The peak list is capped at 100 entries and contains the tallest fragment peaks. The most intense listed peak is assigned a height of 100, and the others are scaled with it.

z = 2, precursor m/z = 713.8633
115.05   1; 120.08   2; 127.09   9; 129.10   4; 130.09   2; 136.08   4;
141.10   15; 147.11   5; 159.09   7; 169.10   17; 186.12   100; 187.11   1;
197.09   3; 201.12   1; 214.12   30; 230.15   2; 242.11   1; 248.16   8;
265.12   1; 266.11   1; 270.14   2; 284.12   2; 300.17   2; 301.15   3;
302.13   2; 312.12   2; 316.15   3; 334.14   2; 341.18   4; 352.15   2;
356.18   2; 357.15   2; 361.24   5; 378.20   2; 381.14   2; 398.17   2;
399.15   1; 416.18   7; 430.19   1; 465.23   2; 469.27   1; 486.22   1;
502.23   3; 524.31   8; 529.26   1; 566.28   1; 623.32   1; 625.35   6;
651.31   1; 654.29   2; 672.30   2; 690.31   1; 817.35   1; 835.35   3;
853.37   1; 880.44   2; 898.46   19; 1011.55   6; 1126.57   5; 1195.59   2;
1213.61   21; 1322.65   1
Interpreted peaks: y1 +K at 147.11, y2 +T at 248.16, y3 +L at 361.24, y4 +Y at 524.31, y5 +T at 625.35, y7 +WS at 898.46, y8 +I at 1011.55, y9 +D at 1126.57, y10 +S at 1213.61, b2 +NV at 214.12, b3 +S at 301.15, b4 +D at 416.18, b5 +I at 529.26, y1-H2O at 129.10, y1-NH3 at 130.09, y2-H2O at 230.15, y10-H2O at 1195.59, b2-NH3 at 197.09, b3-NH3 at 284.12, b4-H2O at 398.17, b4-NH3 at 399.15, a2 at 186.12, internal VS-H2O at 169.10, internal VS at 187.11, internal TY at 265.12, internal IW at 300.17, internal VSD at 302.13, internal SDI at 316.15, internal STY-H2O at 334.14, internal STY at 352.15, internal TYL at 378.20, internal STYL at 465.23, internal SDIW at 502.23, immonium Y at 136.08, immonium W at 159.09
Leading candidate: NVSDIWSTYLTK 0.99
Mods: none; Monoisotopic mass: 1425.7140 Da; Precursor error: -1.4 ppm; Precursor neutral mass: 1425.712 Da

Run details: Source organism: Homo sapiens. Recorded for this sample: run type: fraction series; strain: HCCLM3; material: cells; health: hepatocellular carcinoma; method: Q Exactive, data-dependent LC-MS/MS. Fragmentation used: HCD.